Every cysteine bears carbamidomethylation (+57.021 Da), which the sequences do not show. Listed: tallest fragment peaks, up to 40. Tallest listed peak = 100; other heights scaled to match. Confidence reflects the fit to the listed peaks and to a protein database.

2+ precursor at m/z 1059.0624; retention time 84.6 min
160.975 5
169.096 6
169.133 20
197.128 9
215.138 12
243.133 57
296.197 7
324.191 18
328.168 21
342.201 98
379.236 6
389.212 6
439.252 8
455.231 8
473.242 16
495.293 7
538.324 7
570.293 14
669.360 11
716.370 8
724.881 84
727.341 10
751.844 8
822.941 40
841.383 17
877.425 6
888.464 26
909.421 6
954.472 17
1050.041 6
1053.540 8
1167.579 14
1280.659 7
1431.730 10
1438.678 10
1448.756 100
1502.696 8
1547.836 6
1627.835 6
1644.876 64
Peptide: ELVMPVPALNVINGGSHAGNK
Est. probability: 0.99
PTMs: none | Chemical formula: C92H153N27O28S | Error: +0.2 ppm | Matched intensity: 90% | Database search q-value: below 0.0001 | Protein: phosphopyruvate hydratase (AXG93_2839s1230, A0A176VEL9) | Location: 189-209 | Protein's organism: Marchantia polymorpha | Precursor neutral mass: 2116.110 Da
Labelled peaks: y4 = 389.212 | y8 = 727.341 | y9 +N = 841.383 | y10 +I = 954.472 | y11 +V = 1053.540 | y12 +N = 1167.579 | y13 +L = 1280.659 | y15 +PA = 1448.756 | y15^2 = 724.881 | y16 +V = 1547.836 | y17 +P = 1644.876 | y17^2 = 822.941 | y18^2 +M = 888.464 | b2 +EL = 243.133 | b3 +V = 342.201 | b4 +M = 473.242 | b5 +P = 570.293 | b6 +V = 669.360 | y15-17 = 1431.730 | y15-17^2 = 716.370 | y17-17 = 1627.835 | b3-18 = 324.191 | b4-18 = 455.231 | a2 = 215.138 | int(PA) = 169.096 | int(PV-28) = 169.133 | int(PV) = 197.128 | int(VMP) = 328.168 | int(PALNV) = 495.293

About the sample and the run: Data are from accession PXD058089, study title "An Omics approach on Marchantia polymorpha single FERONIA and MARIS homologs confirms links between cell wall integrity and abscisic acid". The sample was prepared from Marchantia polymorpha. Conditions of this sample: run type: fraction series; material: thallus with rhizoids; pooled conditions: Tak-1, Tak-2, Mpfer-1, Mpmri-1; extract: strong cation exchange fractionation; fraction: SCX fraction 8. Proteolysis was carried out with trypsin. Run on Q Exactive Plus, fragmented with HCD.